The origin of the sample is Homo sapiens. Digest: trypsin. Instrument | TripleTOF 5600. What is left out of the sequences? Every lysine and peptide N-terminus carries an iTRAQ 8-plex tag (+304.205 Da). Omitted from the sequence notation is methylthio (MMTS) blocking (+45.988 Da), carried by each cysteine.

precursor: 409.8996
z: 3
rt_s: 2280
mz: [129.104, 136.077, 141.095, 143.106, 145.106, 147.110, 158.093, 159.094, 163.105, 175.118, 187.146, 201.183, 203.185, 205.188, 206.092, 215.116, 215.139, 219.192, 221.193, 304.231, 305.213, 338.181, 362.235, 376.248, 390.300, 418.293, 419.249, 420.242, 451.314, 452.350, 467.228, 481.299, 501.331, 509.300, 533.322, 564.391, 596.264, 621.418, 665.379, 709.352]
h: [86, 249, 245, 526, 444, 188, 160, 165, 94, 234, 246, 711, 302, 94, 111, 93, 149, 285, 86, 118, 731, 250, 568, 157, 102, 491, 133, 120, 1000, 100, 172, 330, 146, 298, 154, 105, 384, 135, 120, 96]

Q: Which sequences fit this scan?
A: {"ITLEEYR": "high"}

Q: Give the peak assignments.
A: 175.12 y1, 338.18 y2, 467.23 y3, 596.26 y4, 709.35 y5, 418.29 b1, 158.09 y1-NH3, 501.33 b2-H2O, 390.30 a1, 136.08 immonium Y, 305.21 whole tag

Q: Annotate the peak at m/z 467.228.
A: What appears at m/z 467.228 is y3, namely the last 3 residues (EYR), charge 1+.

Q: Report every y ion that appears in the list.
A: y1, y2, y3, y4 and y5.

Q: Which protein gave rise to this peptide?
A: Calcineurin B homologous protein 3 (TESC, Q96BS2), residues 130 to 136.

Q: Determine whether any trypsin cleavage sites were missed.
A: Missed sites: 0.